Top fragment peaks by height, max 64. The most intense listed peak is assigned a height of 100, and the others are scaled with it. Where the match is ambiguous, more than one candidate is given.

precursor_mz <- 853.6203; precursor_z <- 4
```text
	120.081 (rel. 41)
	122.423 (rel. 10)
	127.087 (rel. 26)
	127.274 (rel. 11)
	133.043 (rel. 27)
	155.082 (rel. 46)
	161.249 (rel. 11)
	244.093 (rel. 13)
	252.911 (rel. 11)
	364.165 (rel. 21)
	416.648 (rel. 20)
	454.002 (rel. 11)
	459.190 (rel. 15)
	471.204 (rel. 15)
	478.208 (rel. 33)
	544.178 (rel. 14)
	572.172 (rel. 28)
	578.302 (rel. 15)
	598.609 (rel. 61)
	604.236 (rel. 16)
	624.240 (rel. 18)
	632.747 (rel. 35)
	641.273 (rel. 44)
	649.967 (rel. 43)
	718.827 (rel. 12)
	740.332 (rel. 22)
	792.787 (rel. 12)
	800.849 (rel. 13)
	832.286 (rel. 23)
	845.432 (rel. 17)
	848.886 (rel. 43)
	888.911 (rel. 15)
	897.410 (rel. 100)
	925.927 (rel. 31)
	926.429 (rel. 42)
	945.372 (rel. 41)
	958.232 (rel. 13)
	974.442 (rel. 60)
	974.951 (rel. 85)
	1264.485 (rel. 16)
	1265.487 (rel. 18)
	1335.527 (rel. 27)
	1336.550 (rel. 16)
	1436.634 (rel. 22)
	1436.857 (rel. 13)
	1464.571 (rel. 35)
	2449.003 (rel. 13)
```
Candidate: C[+57.0215]C[+57.0215]NHPYLFDGAEPGPPYTTDEHLVYNC[+57.0215]GK
Reliability: 99%
Elemental formula: C149H211N39O48S3 | Share of listed intensity explained: 85% | Backbone bonds with an ion: 15 of 28 | Protein: Chromatin-remodeling complex ATPase chain Iswi isoform X1 (LOC113508326, A0A7E5X3T9) | Residues: 409-437 | Order not fixed by the main ion series: C1-H4, P5-Y6, F8-D9, P16-Y17, T18-L23, C27-K29
Annotation:
ion	m/z
Imm-F	120.08
internal-PG-CO	127.09
a1	133.04
internal-PG	155.08
internal-DGA	244.09
y3	364.17
b6²⁺	416.65
y4	478.21
a4	544.18
b4	572.17
y15³⁺	598.61
b9²⁺	604.24
y5-NH3	624.24
b10²⁺	632.75
y5	641.27
y17³⁺	649.97
y12²⁺	718.83
y6	740.33
b6	832.29
y14²⁺	848.89
y15²⁺	897.41
y16²⁺	925.93
y16²⁺+i	926.43
b7	945.37
y17²⁺	974.44
y17²⁺+i	974.95
b10	1264.49
b10+i	1265.49
b11	1335.53
b23²⁺	1336.55
y12	1436.63
b12	1464.57

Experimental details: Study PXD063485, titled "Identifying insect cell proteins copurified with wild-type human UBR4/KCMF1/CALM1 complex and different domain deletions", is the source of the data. The specimen is from Trichoplusia ni. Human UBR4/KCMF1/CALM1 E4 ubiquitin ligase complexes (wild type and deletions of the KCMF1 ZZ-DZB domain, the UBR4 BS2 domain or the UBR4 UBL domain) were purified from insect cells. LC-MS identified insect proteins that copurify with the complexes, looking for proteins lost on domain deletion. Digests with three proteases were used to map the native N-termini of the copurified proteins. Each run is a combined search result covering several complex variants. Sample conditions: strain: High Five cells; material: purified recombinant human UBR4/KCMF1/CALM1 complex with copurified insect proteins; extract: HisTrap affinity and size-exclusion purification. Proteins were cut into peptides with trypsin. Peptides were fragmented with HCD and the spectra were recorded on Orbitrap Exploris 480.